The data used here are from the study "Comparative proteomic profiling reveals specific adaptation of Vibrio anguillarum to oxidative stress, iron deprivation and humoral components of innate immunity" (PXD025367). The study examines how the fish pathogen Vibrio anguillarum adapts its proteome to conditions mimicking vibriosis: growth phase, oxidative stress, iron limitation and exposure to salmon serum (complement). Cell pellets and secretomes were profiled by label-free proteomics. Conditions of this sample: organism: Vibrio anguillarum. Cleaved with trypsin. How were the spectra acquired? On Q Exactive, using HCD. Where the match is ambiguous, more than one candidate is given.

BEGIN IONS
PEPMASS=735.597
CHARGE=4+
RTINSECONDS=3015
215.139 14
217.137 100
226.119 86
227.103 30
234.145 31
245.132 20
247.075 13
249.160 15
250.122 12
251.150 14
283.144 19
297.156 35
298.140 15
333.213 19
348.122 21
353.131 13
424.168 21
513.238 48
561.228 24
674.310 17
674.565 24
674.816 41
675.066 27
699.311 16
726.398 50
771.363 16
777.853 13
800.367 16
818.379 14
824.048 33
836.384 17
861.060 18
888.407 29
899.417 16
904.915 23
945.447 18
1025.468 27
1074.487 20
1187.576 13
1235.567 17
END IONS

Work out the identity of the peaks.
250.122 → y2
353.131 → y3
424.168 → y4
561.228 → y5
674.310 → y6
888.407 → y8
1025.468 → y9
513.238 → y9²⁺
836.384 → y15²⁺
904.915 → y16²⁺
771.363 → y20³⁺
800.367 → y21³⁺
1235.567 → y22²⁺
824.048 → y22³⁺
674.565 → y24⁴⁺
245.132 → b2
1074.487 → y19-NH3²⁺
899.417 → b16-H2O²⁺
217.137 → a2
226.119 → int. PQ
251.150 → int. LH
297.156 → int. PQA
674.816 → y24⁴⁺ M+1
675.066 → y24⁴⁺ M+2

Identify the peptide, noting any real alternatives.
IMPQASFDQLHMVSETVHDVLHACCK, 0.99